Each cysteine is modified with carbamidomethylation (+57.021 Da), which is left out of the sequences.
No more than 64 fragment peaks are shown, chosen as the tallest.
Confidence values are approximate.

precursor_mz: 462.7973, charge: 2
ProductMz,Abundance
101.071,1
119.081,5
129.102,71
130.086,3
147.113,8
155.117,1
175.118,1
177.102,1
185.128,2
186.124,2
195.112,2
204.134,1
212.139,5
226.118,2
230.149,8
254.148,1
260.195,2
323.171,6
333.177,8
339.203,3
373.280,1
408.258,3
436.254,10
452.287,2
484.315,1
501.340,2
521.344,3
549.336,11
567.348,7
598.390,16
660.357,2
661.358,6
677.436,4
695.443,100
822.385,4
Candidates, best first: {"TKPPQLLK": 0.99}
PTMs: none
Chemical formula: C43H77N11O11
Calculated mass: 923.5804 Da
Mass error: -0.4 ppm
Explained intensity: 83%
Cleavages seen: 6 of 7
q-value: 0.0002
Annotated peaks: 101.071 immonium Q | 129.102 y1-H2O | 130.086 y1-NH3 | 147.113 y1 | 195.112 internal PP | 212.139 b2-H2O | 226.118 internal PQ | 230.149 b2 | 260.195 y2 | 323.171 internal PPQ | 339.203 internal PQL | 373.280 y3 | 436.254 internal PPQL | 452.287 internal PQLL | 484.315 y4-NH3 | 501.340 y4 | 549.336 internal PPQLL | 598.390 y5 | 695.443 y6

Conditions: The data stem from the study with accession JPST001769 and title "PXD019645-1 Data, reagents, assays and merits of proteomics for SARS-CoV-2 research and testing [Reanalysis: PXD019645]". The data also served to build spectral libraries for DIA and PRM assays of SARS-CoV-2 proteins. Proteins were proteolysed with trypsin. The instrument was Orbitrap Fusion Lumos.